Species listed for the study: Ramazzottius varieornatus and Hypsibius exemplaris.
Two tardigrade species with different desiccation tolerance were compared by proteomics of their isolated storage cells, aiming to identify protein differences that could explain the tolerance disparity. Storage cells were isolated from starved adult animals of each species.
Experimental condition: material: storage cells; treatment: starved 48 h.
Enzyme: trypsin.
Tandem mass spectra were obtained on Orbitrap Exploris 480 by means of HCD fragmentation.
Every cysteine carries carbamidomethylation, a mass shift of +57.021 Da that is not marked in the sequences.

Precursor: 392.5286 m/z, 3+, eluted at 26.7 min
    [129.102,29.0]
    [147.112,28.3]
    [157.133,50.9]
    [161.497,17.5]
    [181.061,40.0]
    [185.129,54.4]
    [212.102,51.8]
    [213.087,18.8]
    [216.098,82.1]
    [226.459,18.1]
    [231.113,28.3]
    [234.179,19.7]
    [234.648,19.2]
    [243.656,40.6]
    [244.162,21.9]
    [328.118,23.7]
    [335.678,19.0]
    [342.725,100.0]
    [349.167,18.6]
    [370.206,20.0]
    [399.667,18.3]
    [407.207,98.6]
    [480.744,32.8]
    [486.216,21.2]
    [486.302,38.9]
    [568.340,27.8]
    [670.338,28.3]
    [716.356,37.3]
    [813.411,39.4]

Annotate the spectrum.
mz,ion
147.112,y1
486.302,y4
243.656,y4^2
716.356,y6
813.411,y7
407.207,y7^2
480.744,y8^2
216.098,b2
129.102,y1-H2O

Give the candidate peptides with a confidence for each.
#1 SQFPDDPNKK, 99%

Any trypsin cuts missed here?
Yes; the enzyme missed 1, after K9.

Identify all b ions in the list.
b2.

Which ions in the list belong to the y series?
y1, y4, y6, y7 and y8.

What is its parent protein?
Secreted protein (BV898_12870, A0A1W0WCB3, Hypsibius exemplaris), residues 67 to 76.